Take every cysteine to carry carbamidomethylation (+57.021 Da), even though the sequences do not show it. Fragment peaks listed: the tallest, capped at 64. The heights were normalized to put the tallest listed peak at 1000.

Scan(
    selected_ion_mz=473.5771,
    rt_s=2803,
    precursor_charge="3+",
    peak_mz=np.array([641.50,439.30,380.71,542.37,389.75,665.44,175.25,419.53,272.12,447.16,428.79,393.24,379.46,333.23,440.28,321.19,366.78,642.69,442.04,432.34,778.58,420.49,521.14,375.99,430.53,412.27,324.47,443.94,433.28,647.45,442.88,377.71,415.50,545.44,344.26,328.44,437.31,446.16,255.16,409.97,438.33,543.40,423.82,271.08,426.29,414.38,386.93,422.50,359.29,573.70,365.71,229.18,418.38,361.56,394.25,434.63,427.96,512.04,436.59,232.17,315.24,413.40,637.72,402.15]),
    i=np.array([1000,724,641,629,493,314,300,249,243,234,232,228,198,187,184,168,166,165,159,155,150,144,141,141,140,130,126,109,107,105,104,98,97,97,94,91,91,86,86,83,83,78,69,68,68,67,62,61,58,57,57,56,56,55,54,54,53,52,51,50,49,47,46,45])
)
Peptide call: HNPTNTIVYFGR, probability 0.99
Mods: none
Monoisotopic mass: 1417.7102 Da
Cleavages seen: 6 of 11
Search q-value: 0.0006
Measured neutral mass: 1417.709 Da
Fragment ions: 641.50 y_5; 439.30 b_8(2+); 542.37 y_4; 389.75 b_7(2+); 665.44 b_6; 175.25 y_1; 379.46 y_3; 333.23 b_6(2+); 642.69 y_5 isotope; 432.34 b_4-H2O; 778.58 b_7; 521.14 b_9(2+); 430.53 b_8-H2O(2+); 324.47 b_6-H2O(2+); 647.45 b_6-H2O; 543.40 y_4 isotope; 232.17 y_2

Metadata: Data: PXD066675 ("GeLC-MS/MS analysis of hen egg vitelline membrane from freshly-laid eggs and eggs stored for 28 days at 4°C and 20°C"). Organism: Gallus gallus. The study asks how the proteome of the hen egg vitelline membrane changes during 28 days of egg storage at 4 °C and at 20 °C. Membranes from freshly laid eggs and from stored eggs were pooled (six pools of four eggs per condition) and analysed by label-free GeLC-MS/MS in technical triplicate. Protease for the digest: trypsin. Instrument for these spectra: LTQ Orbitrap Velos. Fragment m/z values are accurate only to about 0.5.